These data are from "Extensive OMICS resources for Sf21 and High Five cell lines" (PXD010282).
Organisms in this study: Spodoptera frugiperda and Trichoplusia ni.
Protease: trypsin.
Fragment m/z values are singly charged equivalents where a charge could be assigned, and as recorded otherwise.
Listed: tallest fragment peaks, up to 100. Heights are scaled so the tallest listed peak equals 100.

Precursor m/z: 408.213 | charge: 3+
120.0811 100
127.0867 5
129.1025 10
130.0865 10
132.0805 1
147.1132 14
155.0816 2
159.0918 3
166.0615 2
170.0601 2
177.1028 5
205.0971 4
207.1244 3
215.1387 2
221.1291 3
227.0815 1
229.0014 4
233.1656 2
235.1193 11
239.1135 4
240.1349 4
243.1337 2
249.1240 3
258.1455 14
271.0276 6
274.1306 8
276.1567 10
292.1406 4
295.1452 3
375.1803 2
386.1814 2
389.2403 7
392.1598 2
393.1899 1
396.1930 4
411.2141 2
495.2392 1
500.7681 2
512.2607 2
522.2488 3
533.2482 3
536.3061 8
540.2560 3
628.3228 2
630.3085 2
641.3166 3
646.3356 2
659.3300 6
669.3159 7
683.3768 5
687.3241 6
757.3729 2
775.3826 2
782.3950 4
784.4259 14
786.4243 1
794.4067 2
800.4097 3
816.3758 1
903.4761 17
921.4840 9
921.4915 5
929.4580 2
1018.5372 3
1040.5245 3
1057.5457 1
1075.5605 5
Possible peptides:
1) FGPHTFFLEK | near certain
PTMs: none
Intensity explained: 81%
Taxon: Trichoplusia ni
Fragment annotation:
mz,ion
120.0811,imm F
903.4761,y7-H2O+
147.1132,y1+
784.4259,y6+
258.1455,y2-H2O+
235.1193,internal PH
129.1025,y1-H2O+
130.0865,y1-NH3+
276.1567,y2+
921.4840,y7+
536.3061,y4+
389.2403,y3+
669.3159,b6-H2O+
659.3300,a6+
687.3241,b6+
683.3768,y5+
1075.5605,y9+
127.0867,internal GP-CO
177.1028,a2+
292.1406,internal GPH
239.1135,internal HT
205.0971,b2+
396.1930,internal TFF
249.1240,internal TF
221.1291,internal TF-CO
533.2482,internal HTFF
207.1244,internal PH-CO
522.2488,b5-H2O+
1018.5372,y8+
295.1452,internal FF
540.2560,b5+
512.2607,a5+
630.3085,internal PHTFF
243.1337,internal LE
155.0816,internal GP
215.1387,internal LE-CO
500.7681,y8-H2O++
386.1814,internal HTF
393.1899,internal GPHT
1057.5457,y9-H2O+
816.3758,b7-H2O+